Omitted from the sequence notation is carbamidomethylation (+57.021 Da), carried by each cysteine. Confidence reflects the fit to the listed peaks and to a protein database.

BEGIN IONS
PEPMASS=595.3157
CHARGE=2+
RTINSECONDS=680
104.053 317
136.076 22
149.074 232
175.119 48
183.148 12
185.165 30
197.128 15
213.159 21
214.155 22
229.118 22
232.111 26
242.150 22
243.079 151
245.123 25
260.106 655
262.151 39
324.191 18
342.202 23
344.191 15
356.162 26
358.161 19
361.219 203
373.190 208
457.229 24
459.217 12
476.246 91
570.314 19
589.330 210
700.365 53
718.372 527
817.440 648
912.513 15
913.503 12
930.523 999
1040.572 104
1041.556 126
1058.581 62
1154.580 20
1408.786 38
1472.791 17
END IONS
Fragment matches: 175.119: y1; 262.151: y2; 361.219: y3; 476.246: y4; 589.330: y5; 718.372: y6; 817.440: y7; 930.523: y8; 1058.581: y9; 260.106: b2; 373.190: b3; 245.123: y2-NH3; 344.191: y3-NH3; 459.217: y4-NH3; 700.365: y6-H2O; 912.513: y8-H2O; 913.503: y8-NH3; 1040.572: y9-H2O; 1041.556: y9-NH3; 243.079: b2-NH3; 356.162: b3-NH3; 232.111: a2; 185.165: LV-CO internal; 213.159: LV internal; 214.155: QL-CO internal; 229.118: VE internal; 242.150: QL internal; 324.191: LVE-H2O internal; 342.202: LVE internal; 358.161: ELD internal; 457.229: VELD internal; 104.053: imm. M
Sequence: MQLVELDVSR
Confidence: secure, 99%
Close rivals: none in contention
Elemental formula: C50H88N14O17S; Intensity explained: 93%; Backbone bonds with an ion: 9 of 9; Observed mass: 1188.617 Da; Residues whose order the peaks leave open: none

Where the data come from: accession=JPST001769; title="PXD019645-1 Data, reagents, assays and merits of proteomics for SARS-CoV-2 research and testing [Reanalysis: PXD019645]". Proteolytic enzyme: trypsin. MS instrument: Orbitrap Fusion Lumos.